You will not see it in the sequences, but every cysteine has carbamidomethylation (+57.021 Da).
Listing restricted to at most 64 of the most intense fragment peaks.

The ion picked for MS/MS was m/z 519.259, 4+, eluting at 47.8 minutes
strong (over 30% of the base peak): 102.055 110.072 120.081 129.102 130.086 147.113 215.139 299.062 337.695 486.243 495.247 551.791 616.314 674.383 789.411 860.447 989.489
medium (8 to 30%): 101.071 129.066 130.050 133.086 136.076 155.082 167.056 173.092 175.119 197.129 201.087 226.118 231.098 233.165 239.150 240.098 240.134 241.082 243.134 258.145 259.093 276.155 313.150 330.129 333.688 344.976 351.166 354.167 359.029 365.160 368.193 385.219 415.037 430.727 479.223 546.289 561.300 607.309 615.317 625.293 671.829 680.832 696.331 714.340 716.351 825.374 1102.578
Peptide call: QKQQEAEELEADIREEK with an M+1 precursor (confidence 0.90)
Modifications: none
Monoisotopic mass: 2072.0022 Da
Bond coverage: 12 of 16
From protein: Tripartite motif-containing protein 5 (TRIM5, Q9C035)
Location: 151-167
Protein's organism: Homo sapiens
Neutral mass: 2073.007 Da (M+1 peak)
Peaks accounted for:
- 101.071: a1
- 102.055: imm. E
- 120.081: b2-H2O++
- 129.102: y1-H2O
- 130.086: y1-NH3
- 147.113: y1
- 173.092: int(EA-CO)
- 201.087: int(EA)
- 215.139: int(EL-CO)
- 231.098: int(EE-CO)
- 239.150: b2-H2O
- 240.134: b2-NH3
- 241.082: int(EE-H2O)
- 243.134: int(EL)
- 258.145: y2-H2O
- 259.093: int(EE)
- 276.155: y2
- 313.150: b5-NH3++
- 330.129: int(EAE)
- 337.695: y5++
- 368.193: y9+++
- 385.219: b3
- 430.727: y7++
- 486.243: y8-H2O++
- 495.247: y8++
- 551.791: y9++
- 561.300: y4
- 607.309: y10-H2O++
- 616.314: y10++
- 625.293: b5-NH3
- 671.829: y11-H2O++
- 674.383: y5
- 680.832: y11++
- 696.331: b6-NH3
- 716.351: y12++
- 789.411: y6
- 825.374: b7-NH3
- 860.447: y7
- 989.489: y8
- 1102.578: y9

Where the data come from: Sample origin: Homo sapiens. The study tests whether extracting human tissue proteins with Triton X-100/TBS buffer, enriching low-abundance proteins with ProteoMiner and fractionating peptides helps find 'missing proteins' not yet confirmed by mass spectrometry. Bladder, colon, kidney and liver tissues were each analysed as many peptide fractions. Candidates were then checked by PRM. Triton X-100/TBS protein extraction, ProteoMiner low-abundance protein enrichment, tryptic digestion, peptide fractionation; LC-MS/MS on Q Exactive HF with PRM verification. Recorded for this sample: material: bladder tissue; method: LC-MS/MS, Q Exactive HF. The digest was prepared with trypsin. The peptide ions were fragmented by HCD.